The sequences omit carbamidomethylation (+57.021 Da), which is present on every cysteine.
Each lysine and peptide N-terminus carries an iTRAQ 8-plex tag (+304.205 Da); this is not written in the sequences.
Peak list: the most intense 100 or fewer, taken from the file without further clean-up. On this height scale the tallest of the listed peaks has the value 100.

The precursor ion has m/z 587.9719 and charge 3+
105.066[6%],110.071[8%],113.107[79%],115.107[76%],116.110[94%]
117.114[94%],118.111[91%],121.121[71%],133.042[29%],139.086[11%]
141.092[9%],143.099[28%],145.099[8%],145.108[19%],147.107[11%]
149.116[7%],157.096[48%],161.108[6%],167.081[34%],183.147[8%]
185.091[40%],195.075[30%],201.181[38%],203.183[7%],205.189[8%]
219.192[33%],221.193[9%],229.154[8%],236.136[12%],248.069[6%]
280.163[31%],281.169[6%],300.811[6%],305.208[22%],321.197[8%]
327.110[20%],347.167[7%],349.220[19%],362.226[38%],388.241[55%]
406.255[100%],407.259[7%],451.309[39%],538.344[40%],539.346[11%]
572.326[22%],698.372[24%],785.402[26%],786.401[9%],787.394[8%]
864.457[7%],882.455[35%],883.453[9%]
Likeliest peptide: TPS[+79.9663]PIPSCSK (confident)
Modifications: phosphorylation on S3
Calculated mass: 1760.8993 Da
Precursor mass error: -3.1 ppm
Intensity explained: 59%
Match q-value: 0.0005
Observed mass: 1760.894 Da
Assigned peaks:
m/z 406.255: b_1
m/z 116.110: reporter ion
m/z 117.114: reporter ion
m/z 118.111: reporter ion
m/z 113.107: reporter ion
m/z 115.107: reporter ion
m/z 121.121: reporter ion
m/z 538.344: y_2
m/z 451.309: y_1
m/z 882.455: y_5
m/z 133.042: imm(C(cam))
m/z 785.402: y_4
m/z 698.372: y_3
m/z 305.208: cleaved tag
m/z 572.326: b_3-98
m/z 539.346: y_2 13C
m/z 786.401: y_4 13C
m/z 883.453: y_5 13C
m/z 407.259: b_1 13C

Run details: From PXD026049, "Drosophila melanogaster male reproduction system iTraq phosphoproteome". The sample was prepared from Drosophila melanogaster. Recorded for this sample: material: male reproductive system (testis, accessory gland, ejaculatory duct, ejaculatory bulb); extract: TiO2 phosphopeptide enrichment; mixed conditions: Wolbachia wMel-infected and uninfected males, 3 replicates each. Enzyme used for proteolysis: trypsin. How were the spectra acquired? On Q Exactive HF, using HCD.